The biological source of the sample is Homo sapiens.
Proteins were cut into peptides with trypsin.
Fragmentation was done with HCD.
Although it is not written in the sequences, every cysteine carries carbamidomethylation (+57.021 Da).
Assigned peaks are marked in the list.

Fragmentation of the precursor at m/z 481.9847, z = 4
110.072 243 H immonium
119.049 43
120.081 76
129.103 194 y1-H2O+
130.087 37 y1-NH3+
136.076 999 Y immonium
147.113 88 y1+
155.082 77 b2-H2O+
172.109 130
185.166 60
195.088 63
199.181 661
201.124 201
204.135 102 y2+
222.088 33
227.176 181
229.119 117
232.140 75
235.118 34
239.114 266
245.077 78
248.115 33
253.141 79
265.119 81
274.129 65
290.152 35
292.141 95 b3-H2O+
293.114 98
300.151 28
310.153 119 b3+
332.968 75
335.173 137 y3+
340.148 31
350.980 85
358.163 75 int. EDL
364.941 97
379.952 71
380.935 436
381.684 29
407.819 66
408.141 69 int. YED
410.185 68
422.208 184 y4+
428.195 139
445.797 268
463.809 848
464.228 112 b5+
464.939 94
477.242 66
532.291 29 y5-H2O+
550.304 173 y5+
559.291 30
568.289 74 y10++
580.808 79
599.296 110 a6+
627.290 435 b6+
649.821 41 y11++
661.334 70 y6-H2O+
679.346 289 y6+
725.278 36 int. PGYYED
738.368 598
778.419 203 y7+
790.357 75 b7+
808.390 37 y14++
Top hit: ATHPGYYEDLVEKSMGK
ID confidence: 99%
Monoisotopic mass: 1923.9037 Da | Precursor error: +3.1 ppm | Matched intensity: 43% | Bonds covered: 11 of 16 | Protein match: TBC1 domain family member 9 (TBC1D9, Q6ZT07) | Precursor neutral mass: 1923.910 Da